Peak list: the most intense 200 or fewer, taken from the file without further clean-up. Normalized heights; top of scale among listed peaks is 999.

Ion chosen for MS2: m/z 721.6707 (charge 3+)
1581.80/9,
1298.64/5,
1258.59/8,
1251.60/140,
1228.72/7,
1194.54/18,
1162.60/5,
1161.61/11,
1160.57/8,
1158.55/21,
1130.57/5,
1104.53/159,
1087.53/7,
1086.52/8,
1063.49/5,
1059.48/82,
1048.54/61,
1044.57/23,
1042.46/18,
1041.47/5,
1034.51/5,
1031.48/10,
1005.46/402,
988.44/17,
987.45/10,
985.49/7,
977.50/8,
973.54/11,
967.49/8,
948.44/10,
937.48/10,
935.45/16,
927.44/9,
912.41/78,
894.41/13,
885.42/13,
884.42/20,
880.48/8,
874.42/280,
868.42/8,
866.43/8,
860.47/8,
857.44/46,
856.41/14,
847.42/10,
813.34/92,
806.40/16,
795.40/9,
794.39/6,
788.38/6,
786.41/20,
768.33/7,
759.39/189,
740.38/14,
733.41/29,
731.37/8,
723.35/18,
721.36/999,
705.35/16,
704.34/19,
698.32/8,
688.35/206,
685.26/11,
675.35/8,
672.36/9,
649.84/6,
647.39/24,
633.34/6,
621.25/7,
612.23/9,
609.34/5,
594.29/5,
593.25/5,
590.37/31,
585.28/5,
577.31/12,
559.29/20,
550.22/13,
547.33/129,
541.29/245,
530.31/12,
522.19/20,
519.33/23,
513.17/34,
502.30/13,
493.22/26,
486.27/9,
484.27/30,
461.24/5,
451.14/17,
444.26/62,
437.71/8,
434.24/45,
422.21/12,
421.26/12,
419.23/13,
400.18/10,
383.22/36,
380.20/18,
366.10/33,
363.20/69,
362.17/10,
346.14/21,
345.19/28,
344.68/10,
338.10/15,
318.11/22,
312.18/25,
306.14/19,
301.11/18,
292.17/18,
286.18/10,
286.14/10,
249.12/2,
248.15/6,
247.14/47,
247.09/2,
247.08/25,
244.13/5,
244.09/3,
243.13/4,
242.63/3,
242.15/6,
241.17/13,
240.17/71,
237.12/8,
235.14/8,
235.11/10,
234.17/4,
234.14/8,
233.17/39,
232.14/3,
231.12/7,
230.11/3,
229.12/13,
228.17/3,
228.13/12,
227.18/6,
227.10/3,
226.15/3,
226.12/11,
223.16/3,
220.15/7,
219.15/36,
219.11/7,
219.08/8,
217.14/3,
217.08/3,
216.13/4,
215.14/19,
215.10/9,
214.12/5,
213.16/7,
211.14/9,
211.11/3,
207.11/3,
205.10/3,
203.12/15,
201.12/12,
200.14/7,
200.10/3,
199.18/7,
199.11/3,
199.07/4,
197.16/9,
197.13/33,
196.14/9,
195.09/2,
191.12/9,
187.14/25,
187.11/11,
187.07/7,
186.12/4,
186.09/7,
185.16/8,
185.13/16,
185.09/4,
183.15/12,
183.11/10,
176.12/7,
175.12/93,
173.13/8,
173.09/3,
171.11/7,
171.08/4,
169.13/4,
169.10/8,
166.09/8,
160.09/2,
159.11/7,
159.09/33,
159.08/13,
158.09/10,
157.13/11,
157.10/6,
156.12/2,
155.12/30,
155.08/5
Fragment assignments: y9 (1005.46) | y8 (874.42) | y5 (541.29) | y6 (688.35) | y7 (759.39) | y10 (1104.53) | y11 (1251.60) | b5 (547.33) | y1 (175.12) | b7 (813.34) | b9 (1059.48) | b8 (912.41) | b3 (363.20) | internal VF (247.14) | b4 (434.24) | internal VF-28 (219.15) | y3 (383.22) | internal C(triox)DVF (513.17) | internal C(triox)DV (366.10) | y4 (484.27) | b3-18 (345.19) | internal FVMD (493.22) | internal MD (247.08) | y2 (312.18) | a5 (519.33) | internal MDA (318.11) | internal VMD (346.14) | b10 (1158.55) | a8 (884.42) | internal YAA (306.14) | b9-17 (1042.46) | b2 (292.17) | y7(2+) (380.20) | internal AL (185.13) | internal VM-28 (203.12) | y8-18 (856.41) | internal GT (159.08) | internal YAAL (419.23) | a8+i (885.42) | b8-18 (894.41) | internal AL-28 (157.13) | internal DV-28 (187.11) | y6(2+) (344.68) | internal DVF (362.17) | a9 (1031.48) | y9-18 (987.45) | y1-17 (158.09) | internal YA (235.11) | internal AF-28 (191.12) | internal DV (215.10) | internal MD-28 (219.08) | y10-18 (1086.52) | b6 (698.32) | y8(2+) (437.71) | internal VM (231.12) | y1+i (176.12) | internal VF-28+i (220.15) | internal AF (219.11) | internal DA (187.07) | internal VF+i (248.15) | b9-18 (1041.47) | internal DVFV (461.24) | internal TA-18 (155.08) | internal GTA (230.11) | y4(2+) (242.63) | internal YA-28 (207.11) | internal TA (173.09) | internal FG (205.10)
Best hit: KYAALC(triox)DVFVMDAFGTAHR
Estimated probability: 90%
Runners-up: none in contention
Formula: C95H143N25O29S2
Mass error: -1.0 ppm
Intensity explained: 55%
Bond coverage: 17 of 18
Species: Enterobacter cloacae
Neutral mass: 2161.990 Da
Order not fixed by the main ion series: K1-Y2

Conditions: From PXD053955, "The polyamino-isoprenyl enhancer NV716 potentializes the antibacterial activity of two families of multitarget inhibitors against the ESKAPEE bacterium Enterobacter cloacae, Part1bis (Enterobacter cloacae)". Species sampled: Enterobacter cloacae. The study tests whether the membrane-permeabilizing enhancer NV716 lets oxadiazolone (OX) and cyclipostin/cyclophostin (CyC) inhibitors act on Enterobacter cloacae. It identifies their protein targets by click-chemistry activity-based protein profiling. Cultures were treated with alkyne probes iBPyneOX or CyC32yne plus NV716, or DMSO plus NV716 as the control. Biotin-clicked proteins were enriched on streptavidin and compared by label-free quantification. The sample: strain: ATCC 23355; material: cell lysate; extract: streptavidin enrichment of click-labelled proteins. Digestion enzyme: trypsin. Run on Q Exactive Plus. Multiply charged fragments may be listed at their singly charged m/z, since the data were charge-deconvoluted.